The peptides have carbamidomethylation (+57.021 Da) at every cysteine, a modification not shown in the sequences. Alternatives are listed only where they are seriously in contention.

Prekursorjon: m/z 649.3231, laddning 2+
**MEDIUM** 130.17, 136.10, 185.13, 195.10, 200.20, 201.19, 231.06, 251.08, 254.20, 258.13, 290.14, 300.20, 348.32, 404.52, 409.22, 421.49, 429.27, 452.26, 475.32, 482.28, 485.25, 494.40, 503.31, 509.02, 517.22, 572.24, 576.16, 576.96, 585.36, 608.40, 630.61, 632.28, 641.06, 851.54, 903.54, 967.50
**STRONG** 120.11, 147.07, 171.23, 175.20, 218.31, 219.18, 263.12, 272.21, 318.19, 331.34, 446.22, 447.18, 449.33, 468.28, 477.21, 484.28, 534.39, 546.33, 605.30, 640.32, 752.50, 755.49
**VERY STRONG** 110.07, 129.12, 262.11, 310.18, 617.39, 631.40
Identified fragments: imm. H 110.07, imm. F 120.11, y1-H2O+ 129.12, y1+ 147.07, y2-H2O+ 200.20, y2-NH3+ 201.19, y2+ 218.31, b2+ 231.06, a3+ 290.14, b3-H2O+ 300.20, b3+ 318.19, y3+ 331.34, b4-H2O+ 429.27, b4+ 447.18, y4+ 468.28, y9++ 534.39, b5+ 546.33, y5+ 605.30, precursor-H2O++ 640.32, y6+ 752.50, y7+ 851.54, b8+ 967.50
Assignment: (ac)-MGSEVFHHLAK
Certainty: highly likely
Not ruled out: -
Modifications: acetylation on the N-terminus; Chemical formula: C58H88N16O16S; Monoisotopic mass: 1296.6285 Da; Share of listed intensity explained: 38%; Cleavages seen: 9 of 10; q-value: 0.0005; Residues the ladder does not order: M1-G2

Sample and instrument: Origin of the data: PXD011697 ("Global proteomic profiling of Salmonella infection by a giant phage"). organism=Salmonella phage SPN3US. Conditions of this sample: material: cells; medium: M9CA medium with glucose. Enzymatic digestion was performed using trypsin. MS instrument: Orbitrap Fusion Lumos. Fragment masses are of low resolution, good to about 0.5 m/z.